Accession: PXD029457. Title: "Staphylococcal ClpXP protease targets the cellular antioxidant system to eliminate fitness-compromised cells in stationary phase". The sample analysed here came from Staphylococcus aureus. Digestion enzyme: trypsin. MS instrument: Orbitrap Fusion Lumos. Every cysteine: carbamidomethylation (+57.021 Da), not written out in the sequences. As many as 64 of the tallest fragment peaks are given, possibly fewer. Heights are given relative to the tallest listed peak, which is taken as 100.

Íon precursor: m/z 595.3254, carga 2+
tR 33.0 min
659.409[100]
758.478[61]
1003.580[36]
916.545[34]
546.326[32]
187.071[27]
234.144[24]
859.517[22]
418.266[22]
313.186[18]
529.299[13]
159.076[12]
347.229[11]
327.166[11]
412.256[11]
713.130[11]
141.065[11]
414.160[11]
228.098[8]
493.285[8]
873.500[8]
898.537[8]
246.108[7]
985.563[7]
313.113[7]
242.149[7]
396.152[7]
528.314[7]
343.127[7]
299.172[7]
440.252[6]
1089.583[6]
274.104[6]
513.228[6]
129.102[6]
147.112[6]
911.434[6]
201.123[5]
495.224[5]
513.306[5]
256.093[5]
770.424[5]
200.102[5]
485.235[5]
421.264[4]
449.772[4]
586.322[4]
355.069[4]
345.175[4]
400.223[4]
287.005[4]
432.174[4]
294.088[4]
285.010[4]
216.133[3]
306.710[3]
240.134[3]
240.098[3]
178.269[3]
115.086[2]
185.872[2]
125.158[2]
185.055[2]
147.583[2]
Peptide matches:
1) ADSGTVIQAISK | 99%
Modifications: none
Molecular formula: C50H88N14O19
Bonds covered: 10 of 11
Protein: Transketolase (tkt, P66962)
Location: 357-368
Taxon: Staphylococcus aureus
Order taken from the database: A1-D2
Labelled peaks: 129.102 (y1-H2O), 147.112 (y1), 159.076 (a2), 187.071 (b2), 200.102 (int QA), 201.123 (int TV), 216.133 (y2-H2O), 234.144 (y2), 242.149 (int IQ), 246.108 (a3), 256.093 (b3-H2O), 274.104 (b3), 313.113 (b4-H2O), 313.186 (int IQA), 345.175 (int SGTV), 347.229 (y3), 412.256 (int VIQA), 414.160 (b5-H2O), 418.266 (y4), 421.264 (y8-H2O(2+)), 432.174 (b5), 449.772 (y9-H2O(2+)), 493.285 (y10-H2O(2+)), 513.228 (b6-H2O), 528.314 (y5-H2O), 529.299 (y5-NH3), 546.326 (y5), 586.322 (parent-H2O(2+)), 659.409 (y6), 758.478 (y7), 859.517 (y8), 898.537 (y9-H2O), 916.545 (y9), 985.563 (y10-H2O), 1003.580 (y10)